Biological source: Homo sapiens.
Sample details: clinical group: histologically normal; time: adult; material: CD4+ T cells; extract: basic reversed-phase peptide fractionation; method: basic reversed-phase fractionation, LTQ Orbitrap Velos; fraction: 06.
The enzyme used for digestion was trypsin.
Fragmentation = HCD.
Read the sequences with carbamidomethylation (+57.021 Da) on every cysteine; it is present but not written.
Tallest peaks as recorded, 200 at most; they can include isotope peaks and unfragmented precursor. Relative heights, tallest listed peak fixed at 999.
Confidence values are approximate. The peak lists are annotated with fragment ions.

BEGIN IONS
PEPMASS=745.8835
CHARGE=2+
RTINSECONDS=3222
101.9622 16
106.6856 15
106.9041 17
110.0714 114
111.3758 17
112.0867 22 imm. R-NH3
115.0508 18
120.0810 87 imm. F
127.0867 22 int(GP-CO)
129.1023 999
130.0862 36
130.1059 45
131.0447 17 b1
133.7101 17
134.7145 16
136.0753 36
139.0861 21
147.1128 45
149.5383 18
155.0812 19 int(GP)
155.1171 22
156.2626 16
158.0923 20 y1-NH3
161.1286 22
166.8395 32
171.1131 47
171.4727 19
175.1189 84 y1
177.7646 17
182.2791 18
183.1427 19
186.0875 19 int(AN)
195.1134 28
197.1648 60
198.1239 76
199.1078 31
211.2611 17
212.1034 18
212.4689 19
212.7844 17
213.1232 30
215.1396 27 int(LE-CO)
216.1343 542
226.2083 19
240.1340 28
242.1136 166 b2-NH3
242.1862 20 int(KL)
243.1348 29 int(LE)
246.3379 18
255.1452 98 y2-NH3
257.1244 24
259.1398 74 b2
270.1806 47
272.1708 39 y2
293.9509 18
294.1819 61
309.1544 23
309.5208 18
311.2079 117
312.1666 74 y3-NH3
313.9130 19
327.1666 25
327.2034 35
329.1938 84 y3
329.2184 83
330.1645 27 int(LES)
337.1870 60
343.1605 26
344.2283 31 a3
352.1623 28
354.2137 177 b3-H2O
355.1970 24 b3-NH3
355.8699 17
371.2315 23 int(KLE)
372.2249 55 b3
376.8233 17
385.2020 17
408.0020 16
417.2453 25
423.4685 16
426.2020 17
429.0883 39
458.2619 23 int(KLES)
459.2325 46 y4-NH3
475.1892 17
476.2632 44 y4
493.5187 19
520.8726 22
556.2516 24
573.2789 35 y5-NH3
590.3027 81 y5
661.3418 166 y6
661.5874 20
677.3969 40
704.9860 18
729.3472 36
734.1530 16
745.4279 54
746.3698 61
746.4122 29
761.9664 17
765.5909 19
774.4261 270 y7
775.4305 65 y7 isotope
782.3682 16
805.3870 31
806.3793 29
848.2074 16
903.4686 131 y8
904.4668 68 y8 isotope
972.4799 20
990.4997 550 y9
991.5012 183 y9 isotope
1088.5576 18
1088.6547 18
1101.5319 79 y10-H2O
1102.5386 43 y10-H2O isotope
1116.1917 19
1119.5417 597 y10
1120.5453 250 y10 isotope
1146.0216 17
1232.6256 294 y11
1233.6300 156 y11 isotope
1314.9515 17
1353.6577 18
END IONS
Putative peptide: [Carbamyl]-SKLESELANFGPR, very strong, 99%
Modifications: carbamylation on the N-terminus
Elemental formula: C64H103N19O22
Monoisotopic mass: 1489.7525 Da
Error: -0.0 ppm
Share of listed intensity explained: 53%
Taxon: Homo sapiens